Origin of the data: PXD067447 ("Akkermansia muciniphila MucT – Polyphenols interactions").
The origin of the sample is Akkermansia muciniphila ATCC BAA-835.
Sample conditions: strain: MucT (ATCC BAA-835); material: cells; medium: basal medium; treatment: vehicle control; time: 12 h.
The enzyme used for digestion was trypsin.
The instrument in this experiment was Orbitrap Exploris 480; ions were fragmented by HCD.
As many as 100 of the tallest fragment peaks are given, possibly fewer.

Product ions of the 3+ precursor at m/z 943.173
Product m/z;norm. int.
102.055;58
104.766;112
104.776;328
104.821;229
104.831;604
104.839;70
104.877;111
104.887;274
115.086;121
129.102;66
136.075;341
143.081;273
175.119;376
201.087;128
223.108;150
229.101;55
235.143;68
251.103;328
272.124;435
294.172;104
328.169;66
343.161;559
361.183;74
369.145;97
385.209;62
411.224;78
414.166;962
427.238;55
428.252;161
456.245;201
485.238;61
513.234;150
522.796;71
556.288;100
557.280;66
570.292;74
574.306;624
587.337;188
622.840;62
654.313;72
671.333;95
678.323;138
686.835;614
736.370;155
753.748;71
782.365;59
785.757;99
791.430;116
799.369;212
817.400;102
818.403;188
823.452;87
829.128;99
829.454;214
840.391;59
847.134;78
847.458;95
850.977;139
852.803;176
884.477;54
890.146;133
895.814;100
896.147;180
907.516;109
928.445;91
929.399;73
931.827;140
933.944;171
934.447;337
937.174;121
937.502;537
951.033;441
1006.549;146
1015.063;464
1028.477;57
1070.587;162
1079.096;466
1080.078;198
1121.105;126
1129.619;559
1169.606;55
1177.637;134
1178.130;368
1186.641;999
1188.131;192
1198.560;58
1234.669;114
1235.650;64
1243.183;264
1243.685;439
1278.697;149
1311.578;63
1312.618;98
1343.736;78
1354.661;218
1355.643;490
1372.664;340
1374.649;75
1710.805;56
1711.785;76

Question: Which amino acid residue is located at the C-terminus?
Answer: The residue is arginine (R).

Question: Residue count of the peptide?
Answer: The peptide has 25 residues.

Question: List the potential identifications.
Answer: AAEALNTQQSLTNKLAEKLTDQQRR - secure, 99%

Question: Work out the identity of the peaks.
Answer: {"102.055": "immonium E", "115.086": "a2", "143.081": "b2", "175.119": "y1", "201.087": "internal AE", "272.124": "b3", "294.172": "y4^2", "343.161": "b4", "385.209": "internal AEAL", "428.252": "a5", "456.245": "b5", "522.796": "y8^2", "570.292": "b6", "587.337": "y4", "622.840": "y10^2", "654.313": "b7-17", "671.333": "b7", "782.365": "b8-17", "850.977": "y14^2", "852.803": "y22^3", "895.814": "y23^3", "896.147": "y23^3+i", "907.516": "y15^2", "937.174": "precursor-18^3", "937.502": "precursor-17^3", "951.033": "y16^2", "1006.549": "y17-17^2", "1015.063": "y17^2", "1070.587": "y18-17^2", "1079.096": "y18^2", "1129.619": "y19^2", "1177.637": "y20-18^2", "1178.130": "y20-17^2", "1186.641": "y20^2", "1234.669": "y21-17^2", "1243.183": "y21^2", "1243.685": "y21^2+i", "1278.697": "y22^2"}